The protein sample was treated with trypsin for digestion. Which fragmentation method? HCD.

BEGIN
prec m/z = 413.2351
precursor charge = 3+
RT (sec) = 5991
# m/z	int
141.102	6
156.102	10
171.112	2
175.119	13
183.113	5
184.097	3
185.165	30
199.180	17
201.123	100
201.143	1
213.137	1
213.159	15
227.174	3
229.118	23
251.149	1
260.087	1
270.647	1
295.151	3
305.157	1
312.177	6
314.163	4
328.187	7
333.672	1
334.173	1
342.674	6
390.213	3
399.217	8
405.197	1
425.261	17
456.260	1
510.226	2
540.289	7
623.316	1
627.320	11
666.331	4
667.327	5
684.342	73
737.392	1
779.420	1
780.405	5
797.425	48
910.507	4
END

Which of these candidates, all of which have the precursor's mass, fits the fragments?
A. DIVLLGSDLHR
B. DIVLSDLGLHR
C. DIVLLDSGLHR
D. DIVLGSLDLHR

It is A, DIVLLGSDLHR. b and y ions that find a matching peak: 15 for A, 9 for B, 11 for C and 11 for D.

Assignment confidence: almost certain
Identified fragments:
ion	m/z
int LG	171.11
y1	175.12
int IV-CO	185.17
int LL-CO	199.18
a2	201.12
y3²⁺	213.14
int IV	213.16
int LL	227.17
b2	229.12
int LH	251.15
int GSD	260.09
y4²⁺	270.65
y2-NH3	295.15
y5-H2O²⁺	305.16
y2	312.18
y5²⁺	314.16
b3	328.19
y6-H2O²⁺	333.67
y6²⁺	342.67
y7-H2O²⁺	390.21
y7²⁺	399.22
y3	425.26
y4	540.29
y5	627.32
y6-H2O	666.33
y6	684.34
y7-H2O	779.42
y7-NH3	780.41
y7	797.43
y8	910.51